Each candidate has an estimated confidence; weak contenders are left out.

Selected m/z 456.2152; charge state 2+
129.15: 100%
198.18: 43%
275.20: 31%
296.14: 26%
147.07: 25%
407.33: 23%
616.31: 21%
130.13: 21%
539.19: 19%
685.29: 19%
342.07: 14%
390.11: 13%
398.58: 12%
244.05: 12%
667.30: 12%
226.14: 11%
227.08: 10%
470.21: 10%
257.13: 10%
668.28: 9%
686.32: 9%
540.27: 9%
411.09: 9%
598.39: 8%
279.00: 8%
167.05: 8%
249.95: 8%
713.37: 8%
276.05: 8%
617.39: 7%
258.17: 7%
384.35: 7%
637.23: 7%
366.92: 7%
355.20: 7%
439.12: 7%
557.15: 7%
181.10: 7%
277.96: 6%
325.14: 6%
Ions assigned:
- y(1), 147.07
- y(2), 275.20
- y(3), 390.11
- y(5), 616.31
- b(2), 296.14
- b(5), 637.23
- y(1)-H2O, 129.15
- y(2)-H2O, 257.13
- y(6)-H3PO4, 685.29
- b(2)-H3PO4, 198.18
- b(2)-H2O, 277.96
- b(2)-NH3, 279.00
- b(5)-H3PO4, 539.19
- b(6)-H3PO4, 667.30
- parent-H3PO4^2, 407.33
- b(5)-H3PO4+i, 540.27
- y(5)+i, 617.39
- y(6)-H3PO4+i, 686.32
Hits:
1. KS[Phospho]PEDKK [high]
Modified residues: phosphorylation on S2 | Molecular formula: C35H63N10O16P | Monoisotopic mass: 910.4161 Da | Observed mass: 910.416 Da

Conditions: The biological source of the sample is Mus musculus. Conditions of this sample: material: endothelial cells; extract: phosphopeptide enrichment, Fe-NTA. Tandem mass spectra were obtained on Orbitrap Fusion Lumos. Fragment m/z values are accurate only to about 0.5.